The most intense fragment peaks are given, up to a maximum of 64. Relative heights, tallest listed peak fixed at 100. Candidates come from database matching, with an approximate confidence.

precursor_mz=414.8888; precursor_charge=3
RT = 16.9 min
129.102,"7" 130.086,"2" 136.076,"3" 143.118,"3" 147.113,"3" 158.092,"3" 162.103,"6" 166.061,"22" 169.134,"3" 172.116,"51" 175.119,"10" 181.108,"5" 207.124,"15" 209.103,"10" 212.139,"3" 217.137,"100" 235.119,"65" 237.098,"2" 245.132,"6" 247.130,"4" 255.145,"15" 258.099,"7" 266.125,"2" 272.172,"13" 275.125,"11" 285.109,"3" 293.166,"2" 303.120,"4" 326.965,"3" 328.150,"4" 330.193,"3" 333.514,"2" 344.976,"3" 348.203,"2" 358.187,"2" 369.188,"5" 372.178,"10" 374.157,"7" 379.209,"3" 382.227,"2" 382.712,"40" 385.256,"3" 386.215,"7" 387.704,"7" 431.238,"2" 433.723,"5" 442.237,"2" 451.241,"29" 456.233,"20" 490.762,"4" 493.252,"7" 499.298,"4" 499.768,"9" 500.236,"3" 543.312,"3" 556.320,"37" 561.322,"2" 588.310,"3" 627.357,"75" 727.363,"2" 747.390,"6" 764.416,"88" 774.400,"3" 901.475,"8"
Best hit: MLPHHAGLNPR - very strong, 99%
Modifications: none; Mass error: -0.5 ppm; Matched intensity: 74%; Backbone bonds with an ion: 9 of 10; Measured neutral mass: 1241.645 Da
Identified fragments:
ion	m/z
y1-NH3	158.092
y1	175.119
HA-CO internal	181.108
PH-CO internal	207.124
HA internal	209.103
a2	217.137
PH internal	235.119
b2	245.132
HH-CO internal	247.130
y2-NH3	255.145
HAG internal	266.125
y2	272.172
HH internal	275.125
y9^3	333.514
LPH internal	348.203
y3-NH3	369.188
PHH internal	372.178
HAGL internal	379.209
y7^2	382.712
y3	386.215
y8^2	451.241
y4	499.298
y9^2	499.768
PHHAG internal	500.236
y5	556.320
y6	627.357
y7-NH3	747.390
y7	764.416
y8	901.475

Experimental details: The sample material stems from Homo sapiens. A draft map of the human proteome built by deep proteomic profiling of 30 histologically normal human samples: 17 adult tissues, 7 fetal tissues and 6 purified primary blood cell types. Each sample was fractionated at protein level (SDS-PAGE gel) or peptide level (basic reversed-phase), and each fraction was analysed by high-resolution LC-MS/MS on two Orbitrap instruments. Sample details: clinical group: histologically normal; time: adult; material: CD4+ T cells; extract: basic reversed-phase peptide fractionation; method: basic reversed-phase fractionation, LTQ Orbitrap Elite; fraction: 22. The fragmentation method was HCD.